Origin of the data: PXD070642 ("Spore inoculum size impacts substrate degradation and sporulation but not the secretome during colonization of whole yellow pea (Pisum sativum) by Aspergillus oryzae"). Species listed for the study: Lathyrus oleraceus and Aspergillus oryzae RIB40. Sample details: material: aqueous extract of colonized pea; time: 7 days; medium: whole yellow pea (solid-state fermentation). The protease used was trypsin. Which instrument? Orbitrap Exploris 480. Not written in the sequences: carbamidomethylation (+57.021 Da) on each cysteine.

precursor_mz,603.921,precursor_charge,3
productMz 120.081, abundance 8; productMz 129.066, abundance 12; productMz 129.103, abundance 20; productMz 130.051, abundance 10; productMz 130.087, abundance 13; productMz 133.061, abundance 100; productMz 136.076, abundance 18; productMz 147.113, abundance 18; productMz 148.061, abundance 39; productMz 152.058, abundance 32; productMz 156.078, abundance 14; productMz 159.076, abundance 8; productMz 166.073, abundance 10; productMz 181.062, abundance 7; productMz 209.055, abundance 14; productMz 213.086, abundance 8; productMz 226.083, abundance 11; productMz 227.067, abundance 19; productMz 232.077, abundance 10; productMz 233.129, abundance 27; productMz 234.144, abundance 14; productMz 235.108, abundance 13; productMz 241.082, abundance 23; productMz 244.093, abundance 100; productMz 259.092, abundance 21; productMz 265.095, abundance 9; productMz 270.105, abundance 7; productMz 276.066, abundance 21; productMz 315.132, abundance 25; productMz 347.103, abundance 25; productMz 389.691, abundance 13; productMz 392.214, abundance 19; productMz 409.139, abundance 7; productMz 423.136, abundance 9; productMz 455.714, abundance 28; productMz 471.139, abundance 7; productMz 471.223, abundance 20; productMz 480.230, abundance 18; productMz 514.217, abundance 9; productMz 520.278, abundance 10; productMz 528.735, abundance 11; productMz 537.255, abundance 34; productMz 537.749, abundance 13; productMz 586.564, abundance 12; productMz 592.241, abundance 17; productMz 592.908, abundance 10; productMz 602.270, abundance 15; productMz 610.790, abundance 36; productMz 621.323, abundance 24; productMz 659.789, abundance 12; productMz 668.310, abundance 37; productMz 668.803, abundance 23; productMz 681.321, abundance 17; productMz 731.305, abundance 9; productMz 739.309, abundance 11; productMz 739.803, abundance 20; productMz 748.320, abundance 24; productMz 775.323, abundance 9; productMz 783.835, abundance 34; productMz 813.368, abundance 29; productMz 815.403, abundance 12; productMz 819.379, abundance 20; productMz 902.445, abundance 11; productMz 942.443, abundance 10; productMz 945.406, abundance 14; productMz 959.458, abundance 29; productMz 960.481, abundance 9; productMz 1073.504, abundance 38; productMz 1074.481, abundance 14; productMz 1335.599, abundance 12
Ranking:
1. DQACDFNGSGHTQSASK (prob. 0.99)
PTMs: only the fixed ones | Bond coverage: 13 of 16 | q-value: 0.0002 | Protein: 1,3-beta-glucanosyltransferase (AO090001000635, Q2UMT1) | Protein's organism: Aspergillus oryzae | Order not fixed by the main ion series: D1-Q2, G10-H11, S14-A15
Assigned peaks:
- imm(F), 120.081
- y1-H2O, 129.103
- y1-NH3, 130.087
- y1, 147.113
- internal SA, 159.076
- b2-H2O, 226.083
- b2-NH3, 227.067
- internal AC, 232.077
- y2, 234.144
- b2, 244.093
- internal CD, 276.066
- b3, 315.132
- internal ACD, 347.103
- y4, 392.214
- internal CDF, 423.136
- y10-H2O^2+, 471.223
- y10^2+, 480.230
- y5, 520.278
- y11-NH3^2+, 528.735
- y11^2+, 537.255
- y12-NH3^2+, 602.270
- y12^2+, 610.790
- y6, 621.323
- y13-NH3^2+, 659.789
- y13^2+, 668.310
- y14-H2O^2+, 739.309
- y14-NH3^2+, 739.803
- y14^2+, 748.320
- y15-NH3^2+, 775.323
- y15^2+, 783.835
- y8, 815.403
- y9, 902.445
- y10, 959.458
- y11, 1073.504
- y13, 1335.599